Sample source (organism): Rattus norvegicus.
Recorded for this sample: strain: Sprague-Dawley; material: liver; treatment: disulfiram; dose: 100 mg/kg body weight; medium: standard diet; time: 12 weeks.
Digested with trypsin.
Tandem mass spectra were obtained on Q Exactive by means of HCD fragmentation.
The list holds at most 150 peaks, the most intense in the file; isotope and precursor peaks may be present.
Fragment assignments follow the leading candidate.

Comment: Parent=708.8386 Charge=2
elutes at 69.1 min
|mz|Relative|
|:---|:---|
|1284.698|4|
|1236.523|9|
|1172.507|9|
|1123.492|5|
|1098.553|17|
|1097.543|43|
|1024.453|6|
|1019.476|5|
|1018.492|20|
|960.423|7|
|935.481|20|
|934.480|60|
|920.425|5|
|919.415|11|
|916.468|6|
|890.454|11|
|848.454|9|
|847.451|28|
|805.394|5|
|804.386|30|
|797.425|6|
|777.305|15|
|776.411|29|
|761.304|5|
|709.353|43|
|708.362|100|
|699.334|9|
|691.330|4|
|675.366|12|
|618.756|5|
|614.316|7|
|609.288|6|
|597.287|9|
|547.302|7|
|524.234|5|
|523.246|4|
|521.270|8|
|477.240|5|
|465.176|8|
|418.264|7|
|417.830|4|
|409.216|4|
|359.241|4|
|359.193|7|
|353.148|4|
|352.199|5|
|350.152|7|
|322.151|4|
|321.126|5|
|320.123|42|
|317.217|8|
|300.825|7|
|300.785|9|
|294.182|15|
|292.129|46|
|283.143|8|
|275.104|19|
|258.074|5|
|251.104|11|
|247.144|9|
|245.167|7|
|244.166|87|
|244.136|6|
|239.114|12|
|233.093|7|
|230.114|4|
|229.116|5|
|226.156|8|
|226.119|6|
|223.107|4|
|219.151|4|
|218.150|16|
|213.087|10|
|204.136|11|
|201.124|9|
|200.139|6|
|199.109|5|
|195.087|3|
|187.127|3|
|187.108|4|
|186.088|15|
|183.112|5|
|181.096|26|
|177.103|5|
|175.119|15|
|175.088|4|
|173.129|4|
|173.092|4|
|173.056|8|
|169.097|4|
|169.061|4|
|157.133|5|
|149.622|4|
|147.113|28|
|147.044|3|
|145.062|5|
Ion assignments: 147.113 y(1), 218.150 y(2), 317.217 y(3), 418.264 y(4), 547.302 y(5), 675.366 y(6), 776.411 y(7), 847.451 y(8), 934.480 y(9), 1097.543 y(10), 173.056 b(2), 320.123 b(3), 200.139 y(2)-H2O, 201.124 y(2)-NH3, 916.468 y(9)-H2O, 465.176 b(4)-H2O, 145.062 a(2), 292.129 a(3), 321.126 b(3) isotope, 848.454 y(8) isotope, 935.481 y(9) isotope, 1098.553 y(10) isotope
Suggested sequence: DGFYSATQETVAK, almost certain, 99%
Elemental formula: C62H93N15O23
Error: +4.1 ppm
Share of listed intensity explained: 35%
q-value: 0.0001
Protein match: Complement factor H-related 2 (Cfhr2, A0A8I6ATZ0)
Precursor neutral mass: 1415.663 Da
Order not shown by the fragments: D1-G2